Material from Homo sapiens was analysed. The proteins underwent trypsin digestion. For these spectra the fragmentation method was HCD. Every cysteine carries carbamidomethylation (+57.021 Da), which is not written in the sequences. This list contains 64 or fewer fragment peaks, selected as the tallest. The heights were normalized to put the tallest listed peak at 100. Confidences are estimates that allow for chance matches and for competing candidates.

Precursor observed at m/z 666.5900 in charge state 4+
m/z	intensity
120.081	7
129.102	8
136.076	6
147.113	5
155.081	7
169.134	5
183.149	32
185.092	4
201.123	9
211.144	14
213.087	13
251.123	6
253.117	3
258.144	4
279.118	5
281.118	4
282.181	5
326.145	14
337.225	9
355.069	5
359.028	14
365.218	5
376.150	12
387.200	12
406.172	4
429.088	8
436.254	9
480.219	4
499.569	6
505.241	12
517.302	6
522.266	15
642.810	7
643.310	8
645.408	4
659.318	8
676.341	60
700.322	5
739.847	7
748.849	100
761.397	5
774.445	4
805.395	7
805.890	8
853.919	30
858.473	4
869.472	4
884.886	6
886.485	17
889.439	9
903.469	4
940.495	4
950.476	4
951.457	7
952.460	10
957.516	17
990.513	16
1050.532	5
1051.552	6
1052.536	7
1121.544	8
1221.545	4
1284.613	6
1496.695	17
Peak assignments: 147.113: y1 +K; 517.302: y4 +LQE; 903.469: y7 +EEK; 990.513: y8 +S; 1121.544: y9 +M; 1284.613: y10 +Y; 642.810: y10++; 700.322: y11++ +D; 1496.695: y12 +P; 748.849: y12++; 499.569: y12+++; 805.395: y13++ +L; 853.919: y14++ +P; 889.439: y15++ +A; 155.081: b2 +GP; 326.145: b4 +GN; 522.266: b6 +PV; 676.341: b8 +PG; 886.485: b10 +PL; 957.516: b11 +A; 129.102: y1-H2O; 258.144: y2-H2O; 739.847: y12-H2O++; 406.172: b5-NH3; 505.241: b6-NH3; 659.318: b8-NH3; 940.495: b11-NH3; 183.149: int(PL-CO); 185.092: int(PD-CO); 211.144: int(PL); 213.087: int(PD); 282.181: int(PLA); 365.218: int(PGPL); 376.150: int(PDY); 436.254: int(PGPLA); 136.076: imm(Y); 643.310: y10++ iso1; 805.890: y13++ iso1
What it could be:
1. GPGNPVPGPLAPLPDYMSEEKLQEK: high
Modified residues: none
Elemental formula: C119H187N29O38S
Error: -0.1 ppm
From protein: Pre-mRNA-processing-splicing factor 8 (PRPF8, Q6P2Q9)
Precursor neutral mass: 2662.331 Da
Order not shown by the fragments: G1-P2, G3-N4, P5-V6, P7-G8, P9-L10, E19-K21, L22-E24